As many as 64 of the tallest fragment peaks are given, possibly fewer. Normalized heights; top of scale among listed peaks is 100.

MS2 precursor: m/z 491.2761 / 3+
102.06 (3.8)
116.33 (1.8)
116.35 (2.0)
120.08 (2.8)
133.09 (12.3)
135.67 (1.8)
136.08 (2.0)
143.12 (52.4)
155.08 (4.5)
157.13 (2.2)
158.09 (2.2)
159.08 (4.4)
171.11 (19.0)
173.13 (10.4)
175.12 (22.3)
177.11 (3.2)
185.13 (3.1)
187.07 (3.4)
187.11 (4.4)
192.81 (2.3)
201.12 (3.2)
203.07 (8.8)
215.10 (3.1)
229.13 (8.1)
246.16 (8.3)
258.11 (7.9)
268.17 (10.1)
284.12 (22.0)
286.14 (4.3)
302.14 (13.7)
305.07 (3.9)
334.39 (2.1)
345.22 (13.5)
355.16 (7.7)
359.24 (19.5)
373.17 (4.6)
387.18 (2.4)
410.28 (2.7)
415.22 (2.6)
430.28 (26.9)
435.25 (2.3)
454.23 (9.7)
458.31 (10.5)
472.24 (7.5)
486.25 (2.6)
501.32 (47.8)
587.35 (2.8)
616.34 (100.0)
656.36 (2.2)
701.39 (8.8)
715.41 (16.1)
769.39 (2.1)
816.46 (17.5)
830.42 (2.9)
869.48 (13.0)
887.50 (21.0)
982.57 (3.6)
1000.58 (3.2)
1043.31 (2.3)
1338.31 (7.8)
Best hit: AVDSVIATVDAALAR 0.99
PTMs: none
Chemical formula: C63H110N18O22
Calculated monoisotopic mass: 1470.8042 Da
Mass error: +1.5 ppm
Cleavages seen: 13 of 14
Precursor neutral mass: 1470.806 Da
Matched peaks: 143.12 -> a2+ | 157.13 -> IA-CO internal | 158.09 -> y1-NH3+ | 159.08 -> DA-CO internal | 171.11 -> b2+ | 173.13 -> TV-CO internal | 175.12 -> y1+ | 185.13 -> IA internal | 187.07 -> DA internal | 187.11 -> SV internal | 201.12 -> TV internal | 203.07 -> DS internal | 215.10 -> VD internal | 229.13 -> y2-NH3+ | 246.16 -> y2+ | 258.11 -> DAA internal | 284.12 -> VDS-H2O internal | 286.14 -> b3+ | 302.14 -> VDS internal | 355.16 -> b4-H2O+ | 359.24 -> y3+ | 373.17 -> b4+ | 387.18 -> ATVD internal | 415.22 -> DSVI internal | 430.28 -> y4+ | 435.25 -> y9-H2O++ | 454.23 -> b5-H2O+ | 472.24 -> b5+ | 501.32 -> y5+ | 616.34 -> y6+ | 656.36 -> b7+ | 715.41 -> y7+ | 816.46 -> y8+ | 869.48 -> y9-H2O+ | 887.50 -> y9+ | 982.57 -> y10-H2O+ | 1000.58 -> y10+

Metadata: Organism of origin: Verticillium dahliae JR2. Mycelium grown 72 h in potato dextrose medium; lysate GFP-Trap pull-down, glycine elution, chloroform-methanol precipitation, RapiGest, trypsin digestion, StageTip cleanup; nanoLC on PepMap C18 50 cm column, Q Exactive HF, HCD, label-free quantification. Experimental condition: strain: JR2; material: mycelium; medium: potato dextrose medium; time: 72 h growth; extract: GFP-Trap affinity pull-down. Digestion enzyme: trypsin. The instrument in this experiment was Q Exactive HF. Note that fragments of known charge are reported as if singly charged.